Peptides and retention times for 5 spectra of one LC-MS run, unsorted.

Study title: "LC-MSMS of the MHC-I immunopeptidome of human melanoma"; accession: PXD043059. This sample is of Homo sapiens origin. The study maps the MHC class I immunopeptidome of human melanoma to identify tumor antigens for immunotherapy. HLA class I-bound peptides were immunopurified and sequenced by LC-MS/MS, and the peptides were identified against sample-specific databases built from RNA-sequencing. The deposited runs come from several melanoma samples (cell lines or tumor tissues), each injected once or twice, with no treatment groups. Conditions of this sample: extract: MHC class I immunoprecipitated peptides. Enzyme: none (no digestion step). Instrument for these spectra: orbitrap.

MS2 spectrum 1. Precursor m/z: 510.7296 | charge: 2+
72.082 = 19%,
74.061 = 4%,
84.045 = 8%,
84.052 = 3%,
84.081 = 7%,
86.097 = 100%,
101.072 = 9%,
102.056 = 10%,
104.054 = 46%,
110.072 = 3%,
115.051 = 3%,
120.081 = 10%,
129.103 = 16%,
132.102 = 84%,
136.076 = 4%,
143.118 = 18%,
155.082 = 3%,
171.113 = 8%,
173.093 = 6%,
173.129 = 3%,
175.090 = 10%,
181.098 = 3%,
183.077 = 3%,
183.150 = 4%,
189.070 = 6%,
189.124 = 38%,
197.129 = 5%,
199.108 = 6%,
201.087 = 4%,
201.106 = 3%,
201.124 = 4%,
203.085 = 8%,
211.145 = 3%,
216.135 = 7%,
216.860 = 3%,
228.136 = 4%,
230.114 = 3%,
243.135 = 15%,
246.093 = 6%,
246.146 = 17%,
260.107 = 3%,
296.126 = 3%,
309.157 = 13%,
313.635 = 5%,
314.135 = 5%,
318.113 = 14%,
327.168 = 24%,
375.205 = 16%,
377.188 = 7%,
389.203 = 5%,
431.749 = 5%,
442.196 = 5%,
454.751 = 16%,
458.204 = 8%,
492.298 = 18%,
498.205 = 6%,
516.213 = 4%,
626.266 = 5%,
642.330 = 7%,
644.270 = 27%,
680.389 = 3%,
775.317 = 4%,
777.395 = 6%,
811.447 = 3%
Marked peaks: 132.102 (y1); 189.124 (y2); 246.146 (y3); 377.188 (y4); 203.085 (b2); 318.113 (b3); 516.213 (b5); 644.270 (b6); 775.317 (b7); 171.113 (y2-H2O); 228.136 (y3-H2O); 498.205 (b5-H2O); 626.266 (b6-H2O); 175.090 (a2); 115.051 (internal GG); 181.098 (internal PT-H2O); 189.070 (internal MG); 199.108 (internal PT); 230.114 (internal TQ); 246.093 (internal MGG); 260.107 (internal QM); 296.126 (internal DPT-H2O); 309.157 (internal PTQ-H2O); 314.135 (internal DPT); 327.168 (internal PTQ); 442.196 (internal DPTQ); 74.061 (imm. T); 84.045 (imm. Q-NH3); 86.097 (imm. L/I); 101.072 (imm. Q); 104.054 (imm. M)
Rank 1: MADPTQMGGL
Posterior probability: 99%
Runners-up: none found
RT (min): 66.5

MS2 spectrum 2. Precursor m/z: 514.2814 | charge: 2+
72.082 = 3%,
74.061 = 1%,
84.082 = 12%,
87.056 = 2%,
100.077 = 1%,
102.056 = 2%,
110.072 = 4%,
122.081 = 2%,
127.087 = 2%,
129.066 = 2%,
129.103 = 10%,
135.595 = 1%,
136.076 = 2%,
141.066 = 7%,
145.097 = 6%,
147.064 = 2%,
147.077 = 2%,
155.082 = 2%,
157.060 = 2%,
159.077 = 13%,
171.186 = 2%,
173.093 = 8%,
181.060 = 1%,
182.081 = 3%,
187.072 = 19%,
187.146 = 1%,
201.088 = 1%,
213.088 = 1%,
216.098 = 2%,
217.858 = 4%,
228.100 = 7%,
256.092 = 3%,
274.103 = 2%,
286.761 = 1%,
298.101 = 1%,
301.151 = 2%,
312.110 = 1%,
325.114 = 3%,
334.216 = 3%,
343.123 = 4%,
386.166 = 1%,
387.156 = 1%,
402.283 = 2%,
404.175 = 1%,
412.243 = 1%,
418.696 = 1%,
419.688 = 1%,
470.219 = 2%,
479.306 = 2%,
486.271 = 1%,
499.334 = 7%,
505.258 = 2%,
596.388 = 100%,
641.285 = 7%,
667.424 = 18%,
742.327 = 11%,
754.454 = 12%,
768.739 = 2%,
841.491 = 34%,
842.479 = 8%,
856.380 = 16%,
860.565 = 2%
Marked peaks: 402.283 (y3); 499.334 (y4); 596.388 (y5); 667.424 (y6); 334.216 (y6++); 754.454 (y7); 841.491 (y8); 187.072 (b2); 274.103 (b3); 100.077 (y1-H2O); 412.243 (y8-H2O++); 256.092 (b3-H2O); 343.123 (b4-H2O); 159.077 (a2); 479.306 (internal PPRK); 72.082 (imm. V); 84.082 (imm. K-NH3); 102.056 (imm. E)
Rank 1: GESSAPPRKV
Posterior probability: 99%
Runners-up: none found
RT (min): 18.7

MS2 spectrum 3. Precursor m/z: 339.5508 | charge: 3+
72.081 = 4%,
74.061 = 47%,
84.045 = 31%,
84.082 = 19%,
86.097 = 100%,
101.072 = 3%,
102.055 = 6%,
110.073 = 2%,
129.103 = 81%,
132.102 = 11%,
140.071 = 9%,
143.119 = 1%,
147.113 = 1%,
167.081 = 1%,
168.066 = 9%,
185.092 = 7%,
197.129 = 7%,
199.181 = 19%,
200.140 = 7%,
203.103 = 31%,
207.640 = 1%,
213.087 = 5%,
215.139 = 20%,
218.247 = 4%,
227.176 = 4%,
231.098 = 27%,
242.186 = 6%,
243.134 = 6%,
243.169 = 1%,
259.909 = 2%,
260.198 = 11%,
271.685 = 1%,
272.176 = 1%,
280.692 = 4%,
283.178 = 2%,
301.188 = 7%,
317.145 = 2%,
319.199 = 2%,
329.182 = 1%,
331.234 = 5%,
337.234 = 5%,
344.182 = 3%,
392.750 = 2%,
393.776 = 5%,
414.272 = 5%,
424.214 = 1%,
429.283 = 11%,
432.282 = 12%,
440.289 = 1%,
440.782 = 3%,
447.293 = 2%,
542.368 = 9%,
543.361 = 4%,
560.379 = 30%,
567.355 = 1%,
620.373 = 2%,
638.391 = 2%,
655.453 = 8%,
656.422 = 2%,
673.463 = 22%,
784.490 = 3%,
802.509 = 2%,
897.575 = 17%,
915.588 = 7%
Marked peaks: 132.102 (y1); 260.198 (y2); 331.234 (y3); 432.282 (y4); 560.379 (y5); 280.692 (y5++); 673.463 (y6); 337.234 (y6++); 393.776 (y7++); 915.588 (y8); 231.098 (b2); 344.182 (b3); 242.186 (y2-H2O); 243.169 (y2-NH3); 414.272 (y4-H2O); 207.640 (y4-H2O++); 542.368 (y5-H2O); 271.685 (y5-H2O++); 272.176 (y5-NH3++); 655.453 (y6-H2O); 897.575 (y8-H2O); 213.087 (b2-H2O); 567.355 (b5-H2O); 74.061 (a1); 203.103 (a2); 199.181 (internal II-CO); 200.140 (internal AK); 215.139 (internal EI-CO); 227.176 (internal II); 243.134 (internal EI); 283.178 (internal KTA-H2O); 301.188 (internal KTA); 429.283 (internal KTAK); 84.045 (imm. E-H2O); 84.082 (imm. K-NH3); 86.097 (imm. L/I); 102.055 (imm. E)
Rank 1: TEIIKTAKI
Posterior probability: 99%
Runners-up: none found
RT (min): 45.3

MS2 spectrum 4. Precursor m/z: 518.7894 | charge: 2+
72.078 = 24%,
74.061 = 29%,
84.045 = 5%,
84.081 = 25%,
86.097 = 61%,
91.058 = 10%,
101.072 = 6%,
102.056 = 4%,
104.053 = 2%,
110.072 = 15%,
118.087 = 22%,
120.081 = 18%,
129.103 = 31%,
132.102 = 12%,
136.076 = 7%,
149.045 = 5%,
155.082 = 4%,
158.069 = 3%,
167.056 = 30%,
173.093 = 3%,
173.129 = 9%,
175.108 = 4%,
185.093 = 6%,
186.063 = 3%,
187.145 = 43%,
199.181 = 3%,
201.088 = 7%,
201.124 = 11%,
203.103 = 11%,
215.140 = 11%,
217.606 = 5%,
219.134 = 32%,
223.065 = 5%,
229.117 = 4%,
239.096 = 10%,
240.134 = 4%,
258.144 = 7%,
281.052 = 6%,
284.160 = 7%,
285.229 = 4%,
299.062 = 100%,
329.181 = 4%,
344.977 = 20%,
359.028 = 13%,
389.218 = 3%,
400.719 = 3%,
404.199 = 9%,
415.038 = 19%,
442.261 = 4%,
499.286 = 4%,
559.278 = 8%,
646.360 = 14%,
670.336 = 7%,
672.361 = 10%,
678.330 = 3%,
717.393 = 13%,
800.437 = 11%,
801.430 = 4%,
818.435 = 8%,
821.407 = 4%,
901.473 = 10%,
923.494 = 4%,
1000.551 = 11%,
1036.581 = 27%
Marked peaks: 118.087 (y1); 219.134 (y2); 258.144 (b2); 329.181 (b3); 442.261 (b4); 499.286 (b5); 646.360 (b6); 717.393 (b7); 818.435 (b8); 201.124 (y2-H2O); 240.134 (b2-H2O); 800.437 (b8-H2O); 400.719 (b8-H2O++); 901.473 (b9-H2O); 389.218 (internal AIGF); 74.061 (imm. T); 84.045 (imm. E-H2O); 84.081 (imm. K-NH3); 86.097 (imm. L/I); 102.056 (imm. E); 120.081 (imm. F)
Rank 1: KEAIGFATTV
Posterior probability: 99%
Runners-up: none found
RT (min): 61.2

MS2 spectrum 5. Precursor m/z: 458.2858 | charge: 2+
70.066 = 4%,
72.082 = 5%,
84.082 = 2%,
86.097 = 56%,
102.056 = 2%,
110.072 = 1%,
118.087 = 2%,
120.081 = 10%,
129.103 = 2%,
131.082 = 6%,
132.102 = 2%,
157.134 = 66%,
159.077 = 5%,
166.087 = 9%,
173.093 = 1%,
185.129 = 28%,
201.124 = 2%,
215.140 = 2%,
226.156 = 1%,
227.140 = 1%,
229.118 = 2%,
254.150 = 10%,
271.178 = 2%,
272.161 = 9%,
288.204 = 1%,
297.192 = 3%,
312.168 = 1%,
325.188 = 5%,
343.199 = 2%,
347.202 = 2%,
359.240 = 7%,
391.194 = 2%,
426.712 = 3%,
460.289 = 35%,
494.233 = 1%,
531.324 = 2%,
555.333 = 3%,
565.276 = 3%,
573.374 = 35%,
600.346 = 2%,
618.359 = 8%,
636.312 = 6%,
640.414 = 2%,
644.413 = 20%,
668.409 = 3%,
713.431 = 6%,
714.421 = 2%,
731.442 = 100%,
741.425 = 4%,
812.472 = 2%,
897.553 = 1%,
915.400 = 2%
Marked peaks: 132.102 (y1); 288.204 (y2); 359.240 (y3); 460.289 (y4); 573.374 (y5); 644.413 (y6); 731.442 (y7); 185.129 (b2); 272.161 (b3); 343.199 (b4); 271.178 (y2-NH3); 713.431 (y7-H2O); 714.421 (y7-NH3); 254.150 (b3-H2O); 325.188 (b4-H2O); 157.134 (a2); 131.082 (internal SA-CO); 159.077 (internal SA); 173.093 (internal TA); 201.124 (internal LS); 215.140 (internal LT); 86.097 (imm. L/I)
Rank 1: ALSALTARL
Posterior probability: 99%
Runners-up: none found
RT (min): 68.4